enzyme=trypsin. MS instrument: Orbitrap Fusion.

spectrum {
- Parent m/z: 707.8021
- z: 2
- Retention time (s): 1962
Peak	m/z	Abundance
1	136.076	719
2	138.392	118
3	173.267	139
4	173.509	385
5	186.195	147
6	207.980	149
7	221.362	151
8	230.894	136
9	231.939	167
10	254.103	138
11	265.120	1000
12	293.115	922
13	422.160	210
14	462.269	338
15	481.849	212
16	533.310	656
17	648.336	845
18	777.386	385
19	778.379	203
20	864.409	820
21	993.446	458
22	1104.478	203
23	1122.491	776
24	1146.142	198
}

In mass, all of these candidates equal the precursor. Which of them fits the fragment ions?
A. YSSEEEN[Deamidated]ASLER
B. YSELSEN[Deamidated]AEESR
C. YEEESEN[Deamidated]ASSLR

C = YEEESEN[Deamidated]ASSLR.

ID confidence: 99%
Identified fragments: imm. Y (136.076) | a2 (265.120) | b2 (293.115) | b3 (422.160) | y4 (462.269) | y5 (533.310) | y6 (648.336) | y7 (777.386) | y8 (864.409) | y9 (993.446) | y10-H2O (1104.478) | y10 (1122.491)